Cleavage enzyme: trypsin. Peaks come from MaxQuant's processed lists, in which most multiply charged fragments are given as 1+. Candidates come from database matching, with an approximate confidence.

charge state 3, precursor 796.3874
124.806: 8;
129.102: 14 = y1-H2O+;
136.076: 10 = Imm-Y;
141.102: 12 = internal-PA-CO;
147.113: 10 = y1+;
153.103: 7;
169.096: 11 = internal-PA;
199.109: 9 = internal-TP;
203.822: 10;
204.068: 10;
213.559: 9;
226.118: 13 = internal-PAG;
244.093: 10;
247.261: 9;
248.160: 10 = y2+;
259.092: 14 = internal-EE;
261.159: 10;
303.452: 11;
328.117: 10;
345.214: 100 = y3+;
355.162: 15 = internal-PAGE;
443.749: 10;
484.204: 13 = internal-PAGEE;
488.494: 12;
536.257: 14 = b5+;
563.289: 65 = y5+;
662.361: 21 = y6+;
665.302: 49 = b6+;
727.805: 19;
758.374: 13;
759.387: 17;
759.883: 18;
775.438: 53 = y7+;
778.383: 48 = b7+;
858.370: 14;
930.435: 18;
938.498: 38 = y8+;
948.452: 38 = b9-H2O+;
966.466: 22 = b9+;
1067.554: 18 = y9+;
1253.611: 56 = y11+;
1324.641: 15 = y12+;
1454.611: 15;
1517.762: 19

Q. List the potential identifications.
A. GNNLHEISTPAGEEYLVSMPTK
Conf.: 99%

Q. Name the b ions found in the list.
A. b5, b6, b7 and b9.

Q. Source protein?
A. Probable RNA-binding protein EIF1AD (LOC113491798, A0A7E5V917, Trichoplusia ni), residues 36 to 57.

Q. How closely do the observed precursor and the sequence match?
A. The theoretical value, m/z 796.3898, yields a relative error of -3.0 ppm.

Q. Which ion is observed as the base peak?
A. The signal at m/z 345.214 corresponds to y3+, namely the last 3 residues (PTK), charge 1+.